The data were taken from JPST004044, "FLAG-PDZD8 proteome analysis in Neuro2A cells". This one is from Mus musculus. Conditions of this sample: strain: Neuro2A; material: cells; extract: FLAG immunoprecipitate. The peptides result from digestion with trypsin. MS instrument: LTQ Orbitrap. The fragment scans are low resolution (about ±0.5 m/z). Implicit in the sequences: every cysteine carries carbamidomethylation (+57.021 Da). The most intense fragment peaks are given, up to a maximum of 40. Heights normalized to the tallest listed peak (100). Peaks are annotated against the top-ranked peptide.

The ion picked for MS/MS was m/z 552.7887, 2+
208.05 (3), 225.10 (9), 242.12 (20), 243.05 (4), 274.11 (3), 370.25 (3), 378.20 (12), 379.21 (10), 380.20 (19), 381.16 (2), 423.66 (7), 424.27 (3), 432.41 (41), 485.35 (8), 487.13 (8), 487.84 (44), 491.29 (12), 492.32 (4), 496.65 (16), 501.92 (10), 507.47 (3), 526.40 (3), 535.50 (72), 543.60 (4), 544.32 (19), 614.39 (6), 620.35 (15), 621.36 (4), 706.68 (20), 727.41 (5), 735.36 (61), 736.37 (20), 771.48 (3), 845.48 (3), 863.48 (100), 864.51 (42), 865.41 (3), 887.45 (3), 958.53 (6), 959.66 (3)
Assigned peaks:
225.10 b2-NH3
242.12 b2
370.25 b3
378.20 y3
432.41 y7 2+
485.35 b4
491.29 y4
492.32 y4 isotope
496.65 y8 2+
614.39 b5
620.35 y5
621.36 y5 isotope
727.41 b6
735.36 y6
736.37 y6 isotope
845.48 y7-H2O
863.48 y7
864.51 y7 isotope
887.45 b7
958.53 b8
959.66 b8 isotope
Putative peptide: LQKDEICAK
Estimated probability: 0.99
Not ruled out: none close
Modified residues: only the fixed ones | Monoisotopic mass: 1103.5645 Da | Bond coverage: 8 of 8 | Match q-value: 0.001 | Source protein: Probable helicase senataxin (Setx, A2AKX3) | Position in protein: 779-787 | Observed mass: 1103.563 Da